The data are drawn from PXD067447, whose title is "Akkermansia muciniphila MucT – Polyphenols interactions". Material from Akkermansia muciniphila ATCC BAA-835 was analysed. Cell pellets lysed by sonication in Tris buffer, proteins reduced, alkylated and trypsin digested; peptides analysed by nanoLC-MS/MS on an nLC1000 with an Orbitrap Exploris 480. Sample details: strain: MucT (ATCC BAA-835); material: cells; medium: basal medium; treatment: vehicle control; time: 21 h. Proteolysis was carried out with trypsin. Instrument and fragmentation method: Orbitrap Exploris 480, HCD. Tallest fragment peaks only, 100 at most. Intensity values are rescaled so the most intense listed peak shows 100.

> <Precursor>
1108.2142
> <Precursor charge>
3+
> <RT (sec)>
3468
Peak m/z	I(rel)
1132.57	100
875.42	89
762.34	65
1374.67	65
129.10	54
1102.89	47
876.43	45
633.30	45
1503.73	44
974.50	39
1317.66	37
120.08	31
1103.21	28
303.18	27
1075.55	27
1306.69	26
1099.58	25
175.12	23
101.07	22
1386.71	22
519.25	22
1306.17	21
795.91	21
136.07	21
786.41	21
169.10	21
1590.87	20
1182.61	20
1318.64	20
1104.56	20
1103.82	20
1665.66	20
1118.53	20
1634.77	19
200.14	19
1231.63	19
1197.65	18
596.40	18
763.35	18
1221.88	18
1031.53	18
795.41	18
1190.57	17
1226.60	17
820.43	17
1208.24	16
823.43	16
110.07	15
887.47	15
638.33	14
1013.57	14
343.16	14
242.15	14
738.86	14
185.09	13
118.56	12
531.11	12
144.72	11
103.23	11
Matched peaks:
- 101.07: Imm-Q
- 175.12: y1
- 200.14: b2
- 303.18: y3
- 519.25: y5
- 596.40: b6
- 633.30: y6
- 762.34: y7
- 786.41: b16-H2O 2+
- 795.41: b16 2+
- 795.91: b16 2+ M+1
- 875.42: y8
- 974.50: y9
- 1075.55: y10
- 1132.57: y11
- 1317.66: y13
- 1374.67: y14
- 1503.73: y15
- 1634.77: y16
Peptide candidates:
#1 AKILGIDLGTTNSCMAVMEGGQGTVLENSEGAR - 99%
Cleavages seen: 16 of 32
Neutral mass: 3321.621 Da
Order not shown by the fragments: A1-K2, I3-I6, D7-A16, G21-Q22, S29-E30, G31-A32